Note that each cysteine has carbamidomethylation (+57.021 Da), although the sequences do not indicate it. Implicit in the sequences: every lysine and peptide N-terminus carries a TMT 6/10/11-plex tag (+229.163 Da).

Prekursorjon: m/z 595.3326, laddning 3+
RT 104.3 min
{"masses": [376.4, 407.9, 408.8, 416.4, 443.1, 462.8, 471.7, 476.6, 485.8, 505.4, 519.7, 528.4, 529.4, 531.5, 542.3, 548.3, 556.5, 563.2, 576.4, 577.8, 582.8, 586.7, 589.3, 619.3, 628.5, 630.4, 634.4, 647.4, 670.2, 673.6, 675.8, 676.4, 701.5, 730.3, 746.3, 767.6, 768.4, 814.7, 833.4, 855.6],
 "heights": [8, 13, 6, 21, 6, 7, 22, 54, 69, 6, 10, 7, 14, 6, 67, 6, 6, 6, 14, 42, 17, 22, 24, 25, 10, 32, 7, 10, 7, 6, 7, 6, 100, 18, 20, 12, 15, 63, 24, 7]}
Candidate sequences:
1. CWAVSHLATLGAIR	0.99
Mods: only the fixed ones; Elemental formula: C77[13C]4H131N22[15N]O20S; Precursor mass error: -0.4 ppm; Explained intensity: 71%; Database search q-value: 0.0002; Protein match: Highly reducing polyketide synthase sdnO (PAPYR_8743, A0ABQ8UFG9); Species: Paratrimastix pyriformis; Residues the ladder does not order: C1-W2, G11-R14
Assigned peaks: 416.4 is y(4); 529.4 is y(5); 630.4 is y(6); 701.5 is y(7); 814.7 is y(8); 407.9 is y(8)++; 476.6 is y(9)++; 576.4 is b(2); 647.4 is b(3); 746.3 is b(4); 833.4 is b(5); 485.8 is b(6)++; 542.3 is b(7)++; 577.8 is b(8)++; 628.5 is b(9)++; 548.3 is a(2); 619.3 is a(3) or b(9)-H2O++

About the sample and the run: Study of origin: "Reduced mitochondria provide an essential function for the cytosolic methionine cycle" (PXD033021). Source organism: Paratrimastix pyriformis. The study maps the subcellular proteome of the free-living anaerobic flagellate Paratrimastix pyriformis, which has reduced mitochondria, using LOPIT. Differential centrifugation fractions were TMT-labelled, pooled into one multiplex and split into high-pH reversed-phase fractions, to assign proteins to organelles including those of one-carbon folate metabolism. The digestion used trypsin. Fragment spectra were generated by CID and measured on Orbitrap Fusion. Low-resolution MS/MS; allow 0.5 m/z on fragment masses.